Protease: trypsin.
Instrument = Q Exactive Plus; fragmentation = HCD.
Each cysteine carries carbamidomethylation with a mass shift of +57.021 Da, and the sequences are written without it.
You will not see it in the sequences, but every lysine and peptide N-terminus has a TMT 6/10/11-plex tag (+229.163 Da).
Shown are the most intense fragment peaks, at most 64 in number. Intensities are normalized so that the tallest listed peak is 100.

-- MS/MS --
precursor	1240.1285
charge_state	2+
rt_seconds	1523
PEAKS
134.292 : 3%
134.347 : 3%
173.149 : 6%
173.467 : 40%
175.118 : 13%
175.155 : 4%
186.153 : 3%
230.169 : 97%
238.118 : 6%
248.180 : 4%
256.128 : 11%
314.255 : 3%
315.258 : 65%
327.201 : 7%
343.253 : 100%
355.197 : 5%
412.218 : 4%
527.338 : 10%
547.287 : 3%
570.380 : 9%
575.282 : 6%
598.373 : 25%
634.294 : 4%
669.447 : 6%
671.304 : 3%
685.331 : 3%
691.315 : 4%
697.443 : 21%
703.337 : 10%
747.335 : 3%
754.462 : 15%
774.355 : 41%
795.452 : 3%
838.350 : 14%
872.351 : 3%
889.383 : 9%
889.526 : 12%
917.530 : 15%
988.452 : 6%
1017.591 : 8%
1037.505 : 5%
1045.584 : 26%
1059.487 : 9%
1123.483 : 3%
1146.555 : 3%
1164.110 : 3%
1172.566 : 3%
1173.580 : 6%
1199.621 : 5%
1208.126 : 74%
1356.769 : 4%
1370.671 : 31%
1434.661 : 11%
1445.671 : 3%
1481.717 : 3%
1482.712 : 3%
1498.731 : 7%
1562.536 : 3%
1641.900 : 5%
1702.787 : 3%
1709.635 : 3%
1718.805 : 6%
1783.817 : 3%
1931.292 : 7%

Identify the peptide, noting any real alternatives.
IPSAVGYQPTLAVDM[+15.9949]GAMQER
Posterior probability: 98%

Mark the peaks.
  343.253 b(1)
  230.169 tag ion
  1208.126 parent-CH4SO^2
  315.258 a(1)
  774.355 y(7)-CH4SO
  1370.671 y(13)-CH4SO
  1045.584 b(8)
  598.373 b(4)
  697.443 b(5)
  917.530 b(7)
  754.462 b(6)
  838.350 y(7)
  175.118 y(1)
  889.526 a(7)
  256.128 int(PSA)
  1434.661 y(13)
  527.338 b(3)
  570.380 a(4)
  1059.487 y(10)-CH4SO
  889.383 y(8)-CH4SO
  1017.591 a(8)
  1498.731 y(14)-CH4SO
  1718.805 y(16)-CH4SO
  238.118 int(PSA-H2O)
  669.447 a(5)
  575.282 int(PSAVGY)
  988.452 y(9)-CH4SO
  355.197 int(PSAV)
  1641.900 b(14)
  1356.769 b(11)
  412.218 int(PSAVG)
  691.315 y(6)
  634.294 y(5)
  1172.566 y(11)-CH4SO
  1123.483 y(10)

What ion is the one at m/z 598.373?
That peak, m/z 598.373, is b(4): the first 4 residues (IPSA), charge 1+.